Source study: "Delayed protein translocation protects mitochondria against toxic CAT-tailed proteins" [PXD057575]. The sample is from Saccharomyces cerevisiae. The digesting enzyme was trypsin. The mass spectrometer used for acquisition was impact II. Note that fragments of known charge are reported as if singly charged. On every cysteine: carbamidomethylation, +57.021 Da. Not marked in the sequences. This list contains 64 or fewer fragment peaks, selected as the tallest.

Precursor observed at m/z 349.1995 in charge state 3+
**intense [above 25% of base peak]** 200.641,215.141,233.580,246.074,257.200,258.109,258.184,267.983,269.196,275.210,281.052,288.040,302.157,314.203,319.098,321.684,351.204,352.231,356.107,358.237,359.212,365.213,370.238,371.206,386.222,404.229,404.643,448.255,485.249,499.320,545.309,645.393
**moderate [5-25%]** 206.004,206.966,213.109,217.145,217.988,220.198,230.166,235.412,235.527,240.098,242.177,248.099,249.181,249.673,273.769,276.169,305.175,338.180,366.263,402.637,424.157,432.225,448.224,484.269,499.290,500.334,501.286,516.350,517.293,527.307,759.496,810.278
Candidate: KFQPPPGFK (confidence 0.98)
Calculated mass: 1044.5757 Da
Error: +1.0 ppm
Matched intensity: 19%
Cleavages seen: 5 of 8
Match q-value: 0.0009
Interpreted peaks: 351.204 y3, 448.255 y4, 545.309 y5, 321.684 y6^2+, 276.169 b2, 404.229 b3, 501.286 b4, 386.222 b3-H2O